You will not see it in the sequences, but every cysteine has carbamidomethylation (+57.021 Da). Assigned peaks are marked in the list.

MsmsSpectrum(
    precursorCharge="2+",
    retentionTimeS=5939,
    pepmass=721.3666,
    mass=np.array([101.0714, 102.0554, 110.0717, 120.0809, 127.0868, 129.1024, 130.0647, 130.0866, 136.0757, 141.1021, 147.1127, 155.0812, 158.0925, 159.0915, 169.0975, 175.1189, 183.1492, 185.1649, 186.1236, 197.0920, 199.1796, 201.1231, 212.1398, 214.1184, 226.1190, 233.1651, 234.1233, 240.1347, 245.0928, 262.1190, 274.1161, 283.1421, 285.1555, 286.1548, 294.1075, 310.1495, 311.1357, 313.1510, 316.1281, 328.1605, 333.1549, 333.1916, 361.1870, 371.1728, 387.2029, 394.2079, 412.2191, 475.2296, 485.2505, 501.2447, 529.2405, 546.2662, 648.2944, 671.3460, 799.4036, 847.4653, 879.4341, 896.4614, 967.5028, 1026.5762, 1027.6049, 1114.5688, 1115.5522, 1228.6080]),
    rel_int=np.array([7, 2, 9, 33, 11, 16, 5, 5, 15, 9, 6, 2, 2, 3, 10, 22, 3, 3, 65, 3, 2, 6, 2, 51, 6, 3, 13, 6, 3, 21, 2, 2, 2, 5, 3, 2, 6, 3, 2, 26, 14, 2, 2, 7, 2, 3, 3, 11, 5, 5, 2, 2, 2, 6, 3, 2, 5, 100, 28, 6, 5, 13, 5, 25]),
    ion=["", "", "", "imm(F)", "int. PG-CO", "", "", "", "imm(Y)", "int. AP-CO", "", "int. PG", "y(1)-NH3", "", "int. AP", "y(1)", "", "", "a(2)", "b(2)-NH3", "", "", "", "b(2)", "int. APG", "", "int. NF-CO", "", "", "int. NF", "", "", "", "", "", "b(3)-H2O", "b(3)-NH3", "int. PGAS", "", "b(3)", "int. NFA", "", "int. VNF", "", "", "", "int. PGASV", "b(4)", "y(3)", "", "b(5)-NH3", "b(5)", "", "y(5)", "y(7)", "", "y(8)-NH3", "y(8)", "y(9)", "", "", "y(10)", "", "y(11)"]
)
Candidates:
#1 NVNFAPGASVFYR: 0.99
Formula: C67H96N18O18
Theoretical neutral mass: 1440.7150 Da
Error: +2.5 ppm
Share of listed intensity explained: 79%
Precursor neutral mass: 1440.719 Da

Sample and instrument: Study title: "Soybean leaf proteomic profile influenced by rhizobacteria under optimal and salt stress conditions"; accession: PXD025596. Origin (species): Glycine max. Conditions of this sample: material: leaf; setting: growth chamber, vermiculite; time: 28 days after planting. The digestion used trypsin. Instrument | Q Exactive HF.